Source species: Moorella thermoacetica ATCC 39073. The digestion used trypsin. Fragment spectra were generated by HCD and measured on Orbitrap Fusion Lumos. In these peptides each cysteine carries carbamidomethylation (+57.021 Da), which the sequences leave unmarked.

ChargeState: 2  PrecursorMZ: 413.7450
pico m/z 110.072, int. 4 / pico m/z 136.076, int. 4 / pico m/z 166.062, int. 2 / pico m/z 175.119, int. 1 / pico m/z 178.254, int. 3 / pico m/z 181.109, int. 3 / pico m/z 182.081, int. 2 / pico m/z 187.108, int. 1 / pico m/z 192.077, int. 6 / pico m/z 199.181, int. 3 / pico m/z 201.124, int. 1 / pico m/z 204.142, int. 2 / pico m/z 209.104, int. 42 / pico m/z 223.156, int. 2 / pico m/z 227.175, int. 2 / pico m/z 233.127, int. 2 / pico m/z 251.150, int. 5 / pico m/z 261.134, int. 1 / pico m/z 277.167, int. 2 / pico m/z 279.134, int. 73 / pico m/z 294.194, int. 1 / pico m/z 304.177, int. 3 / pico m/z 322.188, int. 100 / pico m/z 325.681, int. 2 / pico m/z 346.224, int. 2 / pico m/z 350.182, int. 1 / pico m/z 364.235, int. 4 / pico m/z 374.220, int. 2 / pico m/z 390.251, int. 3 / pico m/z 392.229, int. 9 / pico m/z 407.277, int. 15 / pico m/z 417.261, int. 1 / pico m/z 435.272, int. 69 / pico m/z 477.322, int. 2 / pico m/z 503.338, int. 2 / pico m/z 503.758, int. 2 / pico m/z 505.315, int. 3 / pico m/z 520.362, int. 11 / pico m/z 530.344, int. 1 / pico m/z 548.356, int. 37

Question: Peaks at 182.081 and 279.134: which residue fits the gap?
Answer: A difference of 97.053 is observed; it matches proline (P), residue mass 97.053.

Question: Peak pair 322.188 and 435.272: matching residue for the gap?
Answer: The spacing comes out at 113.084. That corresponds to leucine or isoleucine (L/I), residue mass 113.084.

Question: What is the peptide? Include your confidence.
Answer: AHLILPY
Reliability: 98%

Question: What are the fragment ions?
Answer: {"182.081": "y1", "279.134": "y2", "209.104": "b2", "322.188": "b3", "435.272": "b4", "548.356": "b5", "304.177": "b3-18", "417.261": "b4-18", "530.344": "b5-18", "181.109": "a2", "294.194": "a3", "407.277": "a4", "520.362": "a5", "199.181": "LI-28 internal", "223.156": "HL-28 internal", "227.175": "LI internal", "251.150": "HL internal", "364.235": "HLI internal", "477.322": "HLIL internal", "110.072": "immonium H", "136.076": "immonium Y"}

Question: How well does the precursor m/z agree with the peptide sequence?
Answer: Since the calculated m/z is 413.7447, the error works out to +0.7 ppm.

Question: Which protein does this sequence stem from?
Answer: Adenylosuccinate synthetase (purA, Q2RG43), residues 102 to 108; the same sequence is also encoded elsewhere (other genes: 1).